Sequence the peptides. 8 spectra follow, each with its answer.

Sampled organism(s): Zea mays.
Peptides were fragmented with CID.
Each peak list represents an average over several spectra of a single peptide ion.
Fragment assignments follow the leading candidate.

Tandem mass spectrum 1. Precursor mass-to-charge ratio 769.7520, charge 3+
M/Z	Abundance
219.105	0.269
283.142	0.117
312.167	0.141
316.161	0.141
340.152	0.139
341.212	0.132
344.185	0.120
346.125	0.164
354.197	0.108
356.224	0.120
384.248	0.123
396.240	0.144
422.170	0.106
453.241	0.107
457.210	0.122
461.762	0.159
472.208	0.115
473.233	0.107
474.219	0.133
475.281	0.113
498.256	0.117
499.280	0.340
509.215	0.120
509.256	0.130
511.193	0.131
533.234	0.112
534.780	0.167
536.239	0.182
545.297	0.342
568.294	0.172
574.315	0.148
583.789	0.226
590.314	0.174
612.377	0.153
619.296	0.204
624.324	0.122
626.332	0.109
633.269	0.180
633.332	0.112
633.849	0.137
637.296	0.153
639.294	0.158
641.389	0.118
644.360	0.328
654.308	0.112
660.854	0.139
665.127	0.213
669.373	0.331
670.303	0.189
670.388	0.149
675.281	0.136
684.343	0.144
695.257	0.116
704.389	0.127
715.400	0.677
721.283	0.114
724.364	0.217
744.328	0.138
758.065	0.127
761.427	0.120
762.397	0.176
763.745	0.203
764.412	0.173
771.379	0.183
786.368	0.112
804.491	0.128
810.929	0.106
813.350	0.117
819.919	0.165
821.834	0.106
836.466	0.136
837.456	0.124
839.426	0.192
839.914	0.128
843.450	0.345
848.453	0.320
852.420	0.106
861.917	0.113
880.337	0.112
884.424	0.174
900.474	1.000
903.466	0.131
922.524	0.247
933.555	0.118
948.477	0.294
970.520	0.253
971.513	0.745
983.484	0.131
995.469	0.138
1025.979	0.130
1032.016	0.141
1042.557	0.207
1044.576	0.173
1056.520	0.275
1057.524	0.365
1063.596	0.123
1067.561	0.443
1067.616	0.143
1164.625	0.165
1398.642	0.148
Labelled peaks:
341.212: b4
499.280: b6
545.297: y5
612.377: b7
641.389: a8
644.360: y6
669.373: b8
670.388: b8 13C
684.343: y15-H2O^2
715.400: y7
762.397: y17-H2O^2
763.745: p-H2O^3
771.379: y17^2
810.929: y18-H2O^2
819.919: y18^2
839.426: y19-H2O^2
839.914: y19-NH3^2
843.450: y8
848.453: y19^2
900.474: y9
922.524: b11
948.477: y21^2
971.513: y10
1032.016: y23-NH3^2
1042.557: y11
1164.625: b14
Best candidate: AVGLASIGPGVGQGTAAGQAVEGIAR
Confidence: confident
Modifications: none

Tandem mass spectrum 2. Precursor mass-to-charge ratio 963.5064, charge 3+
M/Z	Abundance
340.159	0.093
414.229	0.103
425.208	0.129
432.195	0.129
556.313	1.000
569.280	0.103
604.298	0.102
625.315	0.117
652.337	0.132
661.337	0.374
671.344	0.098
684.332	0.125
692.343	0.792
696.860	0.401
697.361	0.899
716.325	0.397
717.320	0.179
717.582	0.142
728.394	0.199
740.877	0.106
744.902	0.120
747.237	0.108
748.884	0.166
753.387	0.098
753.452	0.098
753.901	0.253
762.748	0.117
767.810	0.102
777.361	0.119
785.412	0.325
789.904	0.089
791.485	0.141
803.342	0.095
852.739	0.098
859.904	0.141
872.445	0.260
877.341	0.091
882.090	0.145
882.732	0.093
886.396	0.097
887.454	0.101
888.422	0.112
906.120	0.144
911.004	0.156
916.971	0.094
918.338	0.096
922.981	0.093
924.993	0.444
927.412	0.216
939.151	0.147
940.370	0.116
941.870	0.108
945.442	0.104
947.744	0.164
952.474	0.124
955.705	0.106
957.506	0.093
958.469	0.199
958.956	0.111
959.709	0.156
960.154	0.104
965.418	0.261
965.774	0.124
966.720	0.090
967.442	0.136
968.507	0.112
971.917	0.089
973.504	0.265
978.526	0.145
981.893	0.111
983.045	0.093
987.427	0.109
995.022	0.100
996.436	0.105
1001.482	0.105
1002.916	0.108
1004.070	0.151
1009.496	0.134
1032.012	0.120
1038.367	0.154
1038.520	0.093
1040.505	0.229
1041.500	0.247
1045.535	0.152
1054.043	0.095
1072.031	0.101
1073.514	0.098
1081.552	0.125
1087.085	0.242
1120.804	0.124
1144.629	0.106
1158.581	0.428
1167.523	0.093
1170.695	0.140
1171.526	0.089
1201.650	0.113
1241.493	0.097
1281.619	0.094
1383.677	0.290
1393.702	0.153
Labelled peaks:
340.159: internal PQN
425.208: b6-H2O
556.313: y6
692.343: y15^2
716.325: b8
717.320: b8 13C
728.394: y8
748.884: y16^2
785.412: y9
872.445: y10
924.993: y20^2
927.412: b10
957.506: p-H2O^3
973.504: y11
1040.505: b11
1041.500: b11 13C
1087.085: y23^2
1158.581: y13
1383.677: y15
Best candidate: AAAAASC[Carbamidomethyl]LPNLPIAALPQNATSGTAPGAGVR
Confidence: probable
Modifications: carbamidomethylation on C7

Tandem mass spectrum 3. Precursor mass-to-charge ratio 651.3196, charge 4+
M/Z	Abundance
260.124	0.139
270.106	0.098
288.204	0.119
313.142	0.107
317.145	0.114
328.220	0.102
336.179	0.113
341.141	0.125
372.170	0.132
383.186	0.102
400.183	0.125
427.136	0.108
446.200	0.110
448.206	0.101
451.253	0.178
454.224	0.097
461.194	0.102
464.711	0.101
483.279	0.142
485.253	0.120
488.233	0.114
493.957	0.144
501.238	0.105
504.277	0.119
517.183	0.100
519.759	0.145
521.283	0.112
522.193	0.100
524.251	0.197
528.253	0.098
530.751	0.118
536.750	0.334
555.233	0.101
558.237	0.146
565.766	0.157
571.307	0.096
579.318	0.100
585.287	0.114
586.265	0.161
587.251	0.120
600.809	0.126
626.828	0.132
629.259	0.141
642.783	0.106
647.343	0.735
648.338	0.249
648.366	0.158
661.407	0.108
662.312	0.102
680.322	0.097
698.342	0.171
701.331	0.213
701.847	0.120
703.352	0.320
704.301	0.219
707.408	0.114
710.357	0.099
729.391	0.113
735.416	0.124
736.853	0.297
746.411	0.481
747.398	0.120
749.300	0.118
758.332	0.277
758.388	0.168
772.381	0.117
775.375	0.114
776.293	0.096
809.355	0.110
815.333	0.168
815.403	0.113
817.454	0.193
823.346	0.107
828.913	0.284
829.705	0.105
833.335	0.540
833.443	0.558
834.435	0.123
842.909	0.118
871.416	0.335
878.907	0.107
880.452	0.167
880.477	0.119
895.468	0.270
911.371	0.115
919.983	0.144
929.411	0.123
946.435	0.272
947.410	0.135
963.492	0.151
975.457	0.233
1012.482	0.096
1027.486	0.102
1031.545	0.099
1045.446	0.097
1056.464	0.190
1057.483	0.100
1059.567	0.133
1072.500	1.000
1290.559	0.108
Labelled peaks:
260.124: internal SAT
288.204: y2
317.145: internal GSAT
400.183: y6-H2O^2
451.253: y3
488.233: y8^2
528.253: y9-NH3^2
536.750: y9^2
629.259: b7-H2O
701.331: y12^2
703.352: y5
704.301: b8
736.853: y13^2
772.381: y14^2
815.333: b9-H2O
828.913: y15^2
833.335: b9
946.435: b10
975.457: y8
1072.500: y9
Best candidate: C[Carbamidomethyl]GGSATLGELLAASEIPASNHDYLR
Confidence: probable
Modifications: carbamidomethylation on C1

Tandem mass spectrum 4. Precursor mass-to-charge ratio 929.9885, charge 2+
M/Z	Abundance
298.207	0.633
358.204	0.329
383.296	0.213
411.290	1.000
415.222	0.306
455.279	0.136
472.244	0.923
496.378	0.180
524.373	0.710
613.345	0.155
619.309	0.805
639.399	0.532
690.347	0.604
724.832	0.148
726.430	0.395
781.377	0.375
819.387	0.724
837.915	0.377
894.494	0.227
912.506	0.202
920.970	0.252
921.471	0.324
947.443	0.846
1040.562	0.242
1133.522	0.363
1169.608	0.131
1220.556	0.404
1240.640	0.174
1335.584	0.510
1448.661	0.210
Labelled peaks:
298.207: b3
358.204: y4
383.296: a4
411.290: b4
415.222: y5
455.279: internal LLLD
472.244: y6
496.378: a5
524.373: b5
619.309: y7
639.399: b6
690.347: y8
724.832: y14^2
726.430: b7
781.377: y15^2
819.387: y9
837.915: y16^2
894.494: b8-H2O
912.506: b8
920.970: p-H2O^2
921.471: p-NH3^2
947.443: y10
1040.562: b9
1133.522: y11
1169.608: b10
1220.556: y12
1240.640: b11
1335.584: y13
1448.661: y14
Best candidate: ALLLLDSWQEAFGGPGGK
Confidence: confident
Modifications: none

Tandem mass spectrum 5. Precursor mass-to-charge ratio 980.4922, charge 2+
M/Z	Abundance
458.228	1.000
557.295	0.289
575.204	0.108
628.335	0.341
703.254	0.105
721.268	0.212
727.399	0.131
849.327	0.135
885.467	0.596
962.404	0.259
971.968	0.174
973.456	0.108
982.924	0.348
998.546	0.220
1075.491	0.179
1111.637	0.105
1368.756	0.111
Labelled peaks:
458.228: y4
557.295: y5
575.204: b5-H2O
628.335: y6
703.254: b7-H2O
721.268: b7
727.399: y7
849.327: b8
885.467: y9
962.404: b9
971.968: p-NH3^2
998.546: y10
1075.491: b10
1111.637: y11
Best candidate: DNDTFGAQLIGTVAVPADR
Confidence: probable
Modifications: none

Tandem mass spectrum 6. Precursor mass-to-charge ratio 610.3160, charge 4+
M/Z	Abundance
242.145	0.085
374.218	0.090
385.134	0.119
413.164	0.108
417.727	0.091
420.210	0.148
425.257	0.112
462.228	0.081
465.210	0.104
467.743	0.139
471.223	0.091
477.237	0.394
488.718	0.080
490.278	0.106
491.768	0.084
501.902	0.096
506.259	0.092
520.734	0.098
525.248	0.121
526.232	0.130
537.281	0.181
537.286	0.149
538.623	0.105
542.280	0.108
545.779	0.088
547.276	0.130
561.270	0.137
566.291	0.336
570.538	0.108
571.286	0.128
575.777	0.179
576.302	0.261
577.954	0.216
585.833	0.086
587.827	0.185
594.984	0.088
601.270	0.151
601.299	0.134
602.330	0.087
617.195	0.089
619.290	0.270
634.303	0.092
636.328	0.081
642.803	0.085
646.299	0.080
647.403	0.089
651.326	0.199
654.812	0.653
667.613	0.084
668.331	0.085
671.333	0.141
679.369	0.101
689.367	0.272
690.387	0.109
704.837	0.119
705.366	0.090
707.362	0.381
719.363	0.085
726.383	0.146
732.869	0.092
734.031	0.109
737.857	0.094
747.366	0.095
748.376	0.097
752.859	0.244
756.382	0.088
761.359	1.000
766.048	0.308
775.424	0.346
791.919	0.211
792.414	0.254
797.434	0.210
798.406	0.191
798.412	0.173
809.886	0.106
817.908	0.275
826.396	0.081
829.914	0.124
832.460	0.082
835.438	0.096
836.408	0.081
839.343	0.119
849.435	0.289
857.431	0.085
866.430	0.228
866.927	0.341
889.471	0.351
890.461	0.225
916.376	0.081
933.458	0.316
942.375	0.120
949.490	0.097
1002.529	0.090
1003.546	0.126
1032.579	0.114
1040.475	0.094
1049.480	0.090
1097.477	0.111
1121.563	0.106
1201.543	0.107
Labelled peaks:
420.210: b5-H2O
425.257: y3
467.743: y8^2
525.248: y9^2
575.777: y10^2
577.954: y17^3
619.290: y11^2
636.328: b7
646.299: y12-NH3^2
654.812: y12^2
679.369: a8
689.367: b8-H2O
707.362: b8
726.383: y6
732.869: y14^2
752.859: y15-NH3^2
761.359: y15^2
766.048: y23^3
797.434: y7
817.908: y16^2
857.431: y17-H2O^2
866.430: y17^2
866.927: y17^2 13C
1049.480: y9
Best candidate: AAPPTPTAPLGGVASTDHAVSDHLR
Confidence: confident
Modifications: none

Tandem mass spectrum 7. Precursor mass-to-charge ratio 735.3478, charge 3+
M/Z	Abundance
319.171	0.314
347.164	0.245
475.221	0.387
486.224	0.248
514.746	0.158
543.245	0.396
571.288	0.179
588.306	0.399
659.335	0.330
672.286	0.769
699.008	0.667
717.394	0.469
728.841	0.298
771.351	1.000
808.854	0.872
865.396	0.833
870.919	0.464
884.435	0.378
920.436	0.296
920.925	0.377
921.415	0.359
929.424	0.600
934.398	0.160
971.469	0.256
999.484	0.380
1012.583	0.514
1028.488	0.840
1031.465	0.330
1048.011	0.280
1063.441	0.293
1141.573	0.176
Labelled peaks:
319.171: a4
347.164: b4
475.221: b5
486.224: y4
514.746: y10^2
543.245: y5
571.288: y11^2
588.306: b6
672.286: y6
728.841: y14^2
771.351: y7
808.854: y15^2
865.396: y16^2
884.435: y8
929.424: y17^2
934.398: b9
971.469: y9
1028.488: y10
1031.465: y19^2
1063.441: b10
1141.573: y11
Best candidate: AAGFQIC[Carbamidomethyl]ADELGSIVEGHDSK
Confidence: confident
Modifications: carbamidomethylation on C7

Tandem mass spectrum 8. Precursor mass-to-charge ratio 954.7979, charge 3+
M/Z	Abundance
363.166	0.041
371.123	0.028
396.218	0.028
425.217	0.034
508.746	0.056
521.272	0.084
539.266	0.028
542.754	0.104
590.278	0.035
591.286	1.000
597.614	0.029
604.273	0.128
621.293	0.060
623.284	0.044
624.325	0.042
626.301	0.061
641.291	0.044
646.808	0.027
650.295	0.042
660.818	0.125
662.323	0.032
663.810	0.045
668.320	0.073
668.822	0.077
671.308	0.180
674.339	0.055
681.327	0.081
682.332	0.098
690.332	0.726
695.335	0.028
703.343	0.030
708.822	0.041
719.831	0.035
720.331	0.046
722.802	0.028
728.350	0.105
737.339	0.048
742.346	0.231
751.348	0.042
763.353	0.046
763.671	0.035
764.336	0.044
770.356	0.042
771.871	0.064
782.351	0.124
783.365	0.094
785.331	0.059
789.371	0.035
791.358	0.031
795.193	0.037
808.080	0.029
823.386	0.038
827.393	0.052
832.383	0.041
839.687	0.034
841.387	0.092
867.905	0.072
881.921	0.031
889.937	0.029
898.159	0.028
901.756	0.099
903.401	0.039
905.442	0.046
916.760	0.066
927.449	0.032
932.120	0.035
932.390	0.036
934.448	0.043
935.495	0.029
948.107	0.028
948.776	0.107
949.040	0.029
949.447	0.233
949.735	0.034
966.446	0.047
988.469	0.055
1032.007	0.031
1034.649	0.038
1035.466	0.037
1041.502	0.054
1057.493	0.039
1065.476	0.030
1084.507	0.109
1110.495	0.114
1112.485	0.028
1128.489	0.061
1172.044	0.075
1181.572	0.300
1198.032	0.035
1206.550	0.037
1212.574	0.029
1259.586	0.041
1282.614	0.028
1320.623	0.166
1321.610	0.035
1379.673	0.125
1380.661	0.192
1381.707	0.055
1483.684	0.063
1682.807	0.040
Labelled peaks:
521.272: b6
542.754: y9^2
590.278: b7-H2O
591.286: y10^2
681.327: y12-H2O^2
690.332: y12^2
695.335: b8
763.353: y13-NH3^2
764.336: b9-H2O
771.871: y13^2
782.351: b9
783.365: b9 13C
789.371: y6
867.905: y15-H2O^2
905.442: y16^2
948.776: p-H2O^3
966.446: b11
1032.007: y19-H2O^2
1035.466: b12-H2O
1084.507: y9
1110.495: b13
1181.572: y10
1282.614: y11
1320.623: b15
1321.610: b15 13C
1379.673: y12
1380.661: y12 13C
1483.684: b16
Best candidate: AAPPSPSSSPSSGPLYPTPPPTEQEVER
Confidence: probable
Modifications: none